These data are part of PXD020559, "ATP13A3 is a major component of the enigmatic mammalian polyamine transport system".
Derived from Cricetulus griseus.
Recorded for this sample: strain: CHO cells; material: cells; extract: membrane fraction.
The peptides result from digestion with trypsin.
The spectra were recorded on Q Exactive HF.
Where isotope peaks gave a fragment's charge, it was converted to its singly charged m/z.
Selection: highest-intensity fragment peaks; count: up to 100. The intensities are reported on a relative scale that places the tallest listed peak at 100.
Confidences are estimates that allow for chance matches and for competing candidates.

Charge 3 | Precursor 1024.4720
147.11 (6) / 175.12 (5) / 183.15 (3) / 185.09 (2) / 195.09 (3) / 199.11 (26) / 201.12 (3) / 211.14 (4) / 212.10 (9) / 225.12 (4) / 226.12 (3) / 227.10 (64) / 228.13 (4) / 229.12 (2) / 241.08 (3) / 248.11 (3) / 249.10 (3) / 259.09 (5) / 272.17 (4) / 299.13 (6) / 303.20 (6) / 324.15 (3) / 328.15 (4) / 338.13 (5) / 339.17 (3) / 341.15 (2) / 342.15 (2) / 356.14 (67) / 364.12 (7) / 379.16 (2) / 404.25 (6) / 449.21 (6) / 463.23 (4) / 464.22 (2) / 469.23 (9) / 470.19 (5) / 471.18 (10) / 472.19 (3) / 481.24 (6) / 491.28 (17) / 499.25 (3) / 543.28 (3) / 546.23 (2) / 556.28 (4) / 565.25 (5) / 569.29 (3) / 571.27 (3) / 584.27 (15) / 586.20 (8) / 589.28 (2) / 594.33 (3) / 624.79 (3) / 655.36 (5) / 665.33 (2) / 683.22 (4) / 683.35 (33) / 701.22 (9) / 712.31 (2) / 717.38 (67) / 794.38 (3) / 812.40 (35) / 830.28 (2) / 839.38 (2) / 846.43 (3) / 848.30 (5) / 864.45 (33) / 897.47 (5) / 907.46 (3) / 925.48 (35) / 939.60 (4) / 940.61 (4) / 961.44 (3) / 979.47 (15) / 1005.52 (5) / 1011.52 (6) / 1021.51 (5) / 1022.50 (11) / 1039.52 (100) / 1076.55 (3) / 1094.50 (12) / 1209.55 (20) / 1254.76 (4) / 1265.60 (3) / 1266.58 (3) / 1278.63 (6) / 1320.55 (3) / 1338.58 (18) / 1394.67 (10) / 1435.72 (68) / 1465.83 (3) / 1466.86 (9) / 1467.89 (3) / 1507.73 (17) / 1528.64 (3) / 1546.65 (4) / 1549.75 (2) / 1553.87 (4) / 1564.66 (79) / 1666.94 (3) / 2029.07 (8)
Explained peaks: 1039.52 b9 | 1564.66 y14 | 717.38 y7 | 356.14 internal-PEE | 227.10 internal-PE | 925.48 b8 | 812.40 b7 | 683.35 b6 | 864.45 y8 | 199.11 internal-PE-CO | 1209.55 y11 | 1338.58 y12 | 1507.73 b13 | 491.28 y5 | 584.27 b5 | 979.47 y9 | 1094.50 y10 | 1022.50 b9-NH3 | 1394.67 b12 | 701.22 internal-PEEDDD | 469.23 internal-PEEL | 212.10 internal-NP | 586.20 internal-PEEDD | 404.25 y4 | 303.20 y3 | 147.11 y1 | 481.24 y9-H2O++ | 655.36 a6 | 338.13 internal-PEE-H2O | 259.09 internal-EE | 470.19 internal-NPEE | 1021.51 b9-H2O | 228.13 internal-LN | 211.14 internal-LP | 556.28 a5 | 1546.65 y14-H2O | 195.09 b2 | 907.46 b8-H2O | 1320.55 y12-H2O | 183.15 internal-LP-CO | 794.38 b7-H2O | 1265.60 b11 | 571.27 internal-PESTGV | 324.15 b3-H2O | 241.08 internal-EE-H2O | 624.79 b11-NH3++ | 201.12 internal-VE-CO | 846.43 y8-H2O | 839.38 y15++ | 342.15 b3 | 341.15 internal-NPE | 229.12 internal-VE
Matches:
1. HGFELVELNPEELPEEDDDFPESTGVK	0.99
Calculated monoisotopic mass: 3070.3931 Da; Precursor error: +0.3 ppm; Share of listed intensity explained: 77%; Bonds covered: 20 of 26; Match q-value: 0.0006; Precursor neutral mass: 3070.394 Da